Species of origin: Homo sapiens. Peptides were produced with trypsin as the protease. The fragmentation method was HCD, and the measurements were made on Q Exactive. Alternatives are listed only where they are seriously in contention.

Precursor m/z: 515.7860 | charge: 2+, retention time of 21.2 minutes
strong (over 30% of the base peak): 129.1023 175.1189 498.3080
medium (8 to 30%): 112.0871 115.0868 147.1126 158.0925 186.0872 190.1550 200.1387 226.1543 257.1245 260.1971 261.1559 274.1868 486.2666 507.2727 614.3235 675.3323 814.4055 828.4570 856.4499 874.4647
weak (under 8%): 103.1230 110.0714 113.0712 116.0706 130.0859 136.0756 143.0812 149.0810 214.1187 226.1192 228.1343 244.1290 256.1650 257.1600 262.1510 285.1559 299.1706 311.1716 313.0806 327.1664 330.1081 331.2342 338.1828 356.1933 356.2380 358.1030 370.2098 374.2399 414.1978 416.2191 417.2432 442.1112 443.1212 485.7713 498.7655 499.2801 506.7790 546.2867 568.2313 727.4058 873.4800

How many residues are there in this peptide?
8 residues in total.

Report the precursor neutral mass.
Subtract 1.00728 from the m/z and multiply the result by 2: 1029.557 Da.

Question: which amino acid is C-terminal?
R, that is, arginine.

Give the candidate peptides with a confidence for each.
1. AKREELER - very strong, 99%

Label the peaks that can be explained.
imm(R-NH3) = 112.0871 | y1-NH3 = 158.0925 | y1 = 175.1189 | b2 = 200.1387 | b3 = 356.2380 | y6^2 = 416.2191 | y3 = 417.2432 | precursor-H2O^2 = 506.7790 | precursor-NH3^2 = 507.2727 | y4 = 546.2867 | b5 = 614.3235 | y5 = 675.3323 | b6 = 727.4058 | y6-NH3 = 814.4055 | a7 = 828.4570 | b7 = 856.4499